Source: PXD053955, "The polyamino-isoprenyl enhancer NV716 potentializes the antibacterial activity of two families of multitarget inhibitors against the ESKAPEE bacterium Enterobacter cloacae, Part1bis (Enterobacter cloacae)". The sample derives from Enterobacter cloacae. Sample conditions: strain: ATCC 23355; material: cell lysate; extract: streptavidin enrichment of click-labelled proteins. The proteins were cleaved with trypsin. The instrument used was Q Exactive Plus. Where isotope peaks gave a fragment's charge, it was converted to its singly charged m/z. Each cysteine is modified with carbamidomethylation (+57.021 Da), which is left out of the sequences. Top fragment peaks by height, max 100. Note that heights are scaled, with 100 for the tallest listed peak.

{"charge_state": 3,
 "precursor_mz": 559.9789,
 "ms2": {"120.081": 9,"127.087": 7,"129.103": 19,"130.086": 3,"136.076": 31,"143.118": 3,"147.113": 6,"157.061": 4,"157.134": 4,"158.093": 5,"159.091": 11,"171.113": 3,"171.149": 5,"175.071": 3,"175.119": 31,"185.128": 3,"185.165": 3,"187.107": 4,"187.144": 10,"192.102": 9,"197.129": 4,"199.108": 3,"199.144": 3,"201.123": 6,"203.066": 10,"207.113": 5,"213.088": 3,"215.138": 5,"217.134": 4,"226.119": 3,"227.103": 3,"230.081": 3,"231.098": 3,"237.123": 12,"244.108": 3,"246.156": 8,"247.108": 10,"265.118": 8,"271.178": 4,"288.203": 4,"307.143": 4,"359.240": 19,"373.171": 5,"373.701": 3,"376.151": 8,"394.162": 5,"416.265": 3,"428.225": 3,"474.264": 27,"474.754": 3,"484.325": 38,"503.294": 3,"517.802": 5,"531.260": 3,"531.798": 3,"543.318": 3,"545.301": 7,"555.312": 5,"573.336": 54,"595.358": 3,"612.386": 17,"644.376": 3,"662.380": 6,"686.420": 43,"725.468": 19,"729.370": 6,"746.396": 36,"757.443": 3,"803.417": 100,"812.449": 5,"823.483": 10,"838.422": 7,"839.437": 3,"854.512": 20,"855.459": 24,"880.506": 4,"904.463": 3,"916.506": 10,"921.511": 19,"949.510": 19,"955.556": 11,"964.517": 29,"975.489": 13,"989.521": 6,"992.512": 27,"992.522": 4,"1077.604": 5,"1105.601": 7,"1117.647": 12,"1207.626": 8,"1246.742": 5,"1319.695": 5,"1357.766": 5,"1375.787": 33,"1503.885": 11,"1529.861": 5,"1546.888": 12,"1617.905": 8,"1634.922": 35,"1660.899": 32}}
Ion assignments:
158.093 y1-NH3
175.119 y1
271.178 y2-NH3
288.203 y2
359.240 y3
428.225 b7(2+)
474.264 y4
573.336 y5
686.420 y6
823.483 y7
838.422 b7-NH3
855.459 b7
880.506 y8
964.517 a8
975.489 b8-NH3
992.512 b8
1077.604 a9
1105.601 b9
1246.742 y11
1319.695 b11
1357.766 y12-H2O
1375.787 y12
1529.861 y13-NH3
1546.888 y13
Possible peptides:
1. MK[+43.0058]ERPIGHLVDALR	more likely than not, 80%
2. [+43.0058]-MKERPIGHLVDALR	less likely, 10%
Source protein: 3-phosphoshikimate 1-carboxyvinyltransferase (aroA, A0AAW6S159) | Residues: 121-134 | Protein's organism: Enterobacter cloacae | Measured neutral mass: 1676.915 Da